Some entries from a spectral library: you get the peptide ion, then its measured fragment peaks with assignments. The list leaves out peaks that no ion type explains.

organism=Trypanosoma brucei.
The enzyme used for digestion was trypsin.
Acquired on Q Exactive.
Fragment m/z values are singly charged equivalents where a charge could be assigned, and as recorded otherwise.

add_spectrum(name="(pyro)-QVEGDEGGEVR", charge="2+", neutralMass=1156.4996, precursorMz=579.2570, mass_to_charge=[101.072,102.055,158.092,169.061,173.056,175.119,183.113,187.071,211.108,217.082,244.093,245.077,257.159,274.187,284.088,302.099,312.156,340.150,372.171,403.230,460.251,500.249,512.198,517.274,628.304,646.315,743.330,761.342,800.354,801.344,818.364,929.398,947.407], ab=[4,38,2,8,6,26,63,13,25,3,3,11,4,37,31,20,3,10,2,5,21,2,2,100,22,60,3,19,6,2,42,10,4], assignment=["imm Q","imm E","y1-NH3","internal EG-H2O","internal GD","y1","a2","internal EG","b2","internal DE-CO","internal EGG","internal DE","y2-NH3","y2","internal EGD-H2O","internal EGD","a3","b3","y7-H2O 2+","y3","y4","y5-NH3","b5","y5","y6-H2O","y6","y7-H2O","y7","y8-H2O","y8-NH3","y8","y9-H2O","y9"])
Estimated probability: 99%

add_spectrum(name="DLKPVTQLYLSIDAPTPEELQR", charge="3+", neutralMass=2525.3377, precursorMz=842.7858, mass_to_charge=[101.071,102.055,136.076,171.113,175.119,199.109,201.124,229.119,277.155,316.150,448.267,539.324,545.301,771.401,782.451,872.440,895.528,969.502,1023.519,1040.540,1058.598,1155.570,1240.687,1268.640,1355.677], ab=[5,3,31,5,16,8,16,6,3,7,5,3,4,49,9,6,14,100,5,23,7,34,8,4,6], assignment=["imm Q","imm E","imm Y","internal PT-CO","y1","internal PT","a2","b2","internal LY","internal SID","b8 2+","internal PVTQL","y4","y6","b7","y7","b8","y8","y9-NH3","y9","b9","y10","b11-H2O","y11","y12"])
Estimated probability: 99%

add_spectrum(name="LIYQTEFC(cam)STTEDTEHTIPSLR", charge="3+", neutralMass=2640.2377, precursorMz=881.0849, mass_to_charge=[101.072,110.072,120.081,136.076,175.119,199.181,213.087,227.176,230.114,231.097,277.118,292.130,472.289,585.373,686.417,750.361,823.475,947.430,1002.950,1003.464,1011.958,1117.989,1168.580,1398.673,1586.739,1746.797,2123.971,2234.015,2415.072], ab=[8,13,22,64,24,50,4,38,4,4,6,31,100,18,18,4,13,19,6,4,18,11,6,14,20,35,42,6,9], assignment=["imm Q","imm H","imm F","imm Y","y1","a2","internal TE-H2O","b2","internal QT","internal TE","internal EF","internal YQ","y4","y5","y6","y13 2+","y7","y16 2+","y17-H2O 2+","y17-NH3 2+","y17 2+","y19-NH3 2+","y10","y12","y14","y15","y18","y19-H2O","y20"])
Estimated probability: 99%

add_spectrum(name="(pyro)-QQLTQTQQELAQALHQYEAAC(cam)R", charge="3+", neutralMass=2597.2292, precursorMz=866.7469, mass_to_charge=[101.072,136.076,175.120,212.103,240.098,325.187,353.182,436.223,454.232,477.224,769.331,897.390,1034.446,1064.485,1147.523,1218.565,1417.660,1659.791,1787.845,1898.879,2016.967], ab=[28,47,49,30,60,39,63,33,48,19,33,29,47,23,18,17,42,29,36,54,100], assignment=["imm Q","imm Y","y1","a2","b2","a3","b3","b4-H2O","b4","y4","y6","y7","y8","y18-NH3 2+","y9","y10","y12","y14","y15","y16-NH3","y17"])
Estimated probability: 99%

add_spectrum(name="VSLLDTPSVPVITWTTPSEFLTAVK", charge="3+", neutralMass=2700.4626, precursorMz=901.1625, mass_to_charge=[120.081,129.102,130.087,147.113,159.092,169.134,185.092,187.108,197.129,201.124,215.139,282.181,300.192,310.213,418.265,429.237,496.272,629.353,678.419,708.396,732.360,894.495,912.498,991.543,1092.602,1193.647,1379.717], ab=[5,6,6,13,48,4,4,2,22,4,6,28,6,4,5,4,8,6,3,2,2,18,16,100,18,22,8], assignment=["imm F","y1-H2O","y1-NH3","y1","imm W","internal VP-CO","internal PS","b2","internal VP","y4-NH3 2+","internal IT","b3-H2O","b3","internal PVI","y4","internal SLLD","y9 2+","b6","y6","b7-H2O","y13-NH3 2+","y8","b9","y9","y10","y11","y12"])
Estimated probability: 99%